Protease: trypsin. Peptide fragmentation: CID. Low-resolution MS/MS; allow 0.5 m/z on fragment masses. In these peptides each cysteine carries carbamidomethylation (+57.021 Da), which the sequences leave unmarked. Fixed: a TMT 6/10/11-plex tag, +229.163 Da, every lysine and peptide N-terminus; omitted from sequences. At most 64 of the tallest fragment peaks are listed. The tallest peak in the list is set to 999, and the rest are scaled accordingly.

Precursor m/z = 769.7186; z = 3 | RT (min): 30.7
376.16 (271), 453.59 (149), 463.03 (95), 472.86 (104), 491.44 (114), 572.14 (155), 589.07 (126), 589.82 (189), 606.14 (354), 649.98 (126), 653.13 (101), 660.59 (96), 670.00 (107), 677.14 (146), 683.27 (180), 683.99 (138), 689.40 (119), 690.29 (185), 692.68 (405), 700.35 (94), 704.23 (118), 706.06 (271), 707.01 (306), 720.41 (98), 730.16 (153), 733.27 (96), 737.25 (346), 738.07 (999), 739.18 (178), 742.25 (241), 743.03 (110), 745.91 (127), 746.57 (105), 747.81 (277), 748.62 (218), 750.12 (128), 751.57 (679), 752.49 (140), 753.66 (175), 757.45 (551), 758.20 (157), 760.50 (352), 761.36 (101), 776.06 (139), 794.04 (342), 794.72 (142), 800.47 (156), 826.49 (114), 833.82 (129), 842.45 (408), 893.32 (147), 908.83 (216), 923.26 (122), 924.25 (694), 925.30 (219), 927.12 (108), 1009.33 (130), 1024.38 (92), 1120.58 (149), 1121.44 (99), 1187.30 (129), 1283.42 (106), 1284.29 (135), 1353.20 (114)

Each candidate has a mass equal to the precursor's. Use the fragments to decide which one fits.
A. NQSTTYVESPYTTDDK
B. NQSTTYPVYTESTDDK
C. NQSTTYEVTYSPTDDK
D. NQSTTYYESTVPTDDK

B fits best.

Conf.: secure
Ions assigned:
b6 924.25
b11^2+ 757.45
b13-18^2+ 842.45
b10^2+ or y10^2+ 692.68
y3 606.14
y5 794.04
y4 707.01
y1 376.16
b6 isotope 925.30
b14^2+ 908.83
b8 1120.58
y8 1187.30
y3-17 589.07
y6 923.26
b9 1283.42
b8 isotope 1121.44
a5 733.27
y7 1024.38